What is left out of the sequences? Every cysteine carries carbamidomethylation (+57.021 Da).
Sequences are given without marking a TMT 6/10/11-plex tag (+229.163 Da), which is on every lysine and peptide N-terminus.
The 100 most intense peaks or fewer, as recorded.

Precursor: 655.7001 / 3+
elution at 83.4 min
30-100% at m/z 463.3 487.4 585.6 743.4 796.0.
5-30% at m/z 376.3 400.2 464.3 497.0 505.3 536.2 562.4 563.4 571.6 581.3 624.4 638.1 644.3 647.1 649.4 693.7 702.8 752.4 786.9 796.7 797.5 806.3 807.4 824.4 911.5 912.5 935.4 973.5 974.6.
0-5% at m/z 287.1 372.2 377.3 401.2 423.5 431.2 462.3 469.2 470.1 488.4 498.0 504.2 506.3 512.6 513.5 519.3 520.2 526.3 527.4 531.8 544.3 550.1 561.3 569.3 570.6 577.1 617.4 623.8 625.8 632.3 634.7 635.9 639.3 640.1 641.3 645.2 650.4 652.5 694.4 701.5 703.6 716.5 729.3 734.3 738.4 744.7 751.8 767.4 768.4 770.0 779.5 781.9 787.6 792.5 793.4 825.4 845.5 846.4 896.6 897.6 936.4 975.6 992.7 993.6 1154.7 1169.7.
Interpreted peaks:
mz,ion
376.3,y1 +K
463.3,y2 +S
562.4,y3 +V
649.4,y4 +S
992.7,y7 +PVF
497.0,y7++
845.5,b5
973.5,b6 +Q
487.4,b6++
536.2,b7++ +P
585.6,b8++ +V
702.8,b10++ +FS
693.7,b10-H2O++ or b10-NH3++
743.4,b11-H2O++ or b11-NH3++
377.3,y1 13C
464.3,y2 13C
650.4,y4 13C
993.6,y7 13C
Sequences that fit:
- HTTFEQPVFSVSK, high
Modified residues: only the fixed ones; Error: +0.6 ppm; Share of listed intensity explained: 57%; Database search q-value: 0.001; Protein's organism: Homo sapiens; Measured neutral mass: 1964.078 Da

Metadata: Species sampled: Homo sapiens. Experimental condition: run type: fraction series; strain: Jurkat; material: cells; health: T-cell acute lymphoblastic leukemia cell line; time: 4 hours; tmt channels: vehicle (DMSO) x3, ALV1 1 µM, ALV2 1 µM; fraction: 11. Digestion protease: trypsin. For these measurements the instrument was Orbitrap Fusion Lumos and fragmentation was done by CID. Low-resolution MS/MS; allow 0.5 m/z on fragment masses.